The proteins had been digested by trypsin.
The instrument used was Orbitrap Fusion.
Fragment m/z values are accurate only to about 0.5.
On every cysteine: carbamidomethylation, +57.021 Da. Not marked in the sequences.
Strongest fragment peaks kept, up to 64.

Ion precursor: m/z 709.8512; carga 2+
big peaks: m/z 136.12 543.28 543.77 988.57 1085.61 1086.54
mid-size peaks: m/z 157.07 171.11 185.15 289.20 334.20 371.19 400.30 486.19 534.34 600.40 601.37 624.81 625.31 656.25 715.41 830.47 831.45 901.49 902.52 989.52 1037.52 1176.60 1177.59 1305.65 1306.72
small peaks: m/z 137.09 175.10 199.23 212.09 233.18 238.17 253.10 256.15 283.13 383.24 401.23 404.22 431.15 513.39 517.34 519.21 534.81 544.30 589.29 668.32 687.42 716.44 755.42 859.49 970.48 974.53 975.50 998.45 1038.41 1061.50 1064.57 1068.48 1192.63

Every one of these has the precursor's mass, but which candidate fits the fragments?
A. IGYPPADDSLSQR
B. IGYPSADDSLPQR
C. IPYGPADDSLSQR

B
The b and y ions that match come to 9 for A, 16 for B and 4 for C.

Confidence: confident
Peak labels: 175.10 y_1, 400.30 y_3, 513.39 y_4, 600.40 y_5, 715.41 y_6, 830.47 y_7, 901.49 y_8, 988.57 y_9, 1085.61 y_10, 543.28 y_10^2, 624.81 y_11^2, 1305.65 y_12, 171.11 b_2, 334.20 b_3, 431.15 b_4, 589.29 b_6, 157.07 y_1-H2O, 383.24 y_3-NH3, 970.48 y_9-H2O, 1068.48 y_10-NH3, 136.12 immonium Y, 401.23 y_3+i, 601.37 y_5+i, 716.44 y_6+i, 831.45 y_7+i, 902.52 y_8+i, 989.52 y_9+i, 1086.54 y_10+i, 1306.72 y_12+i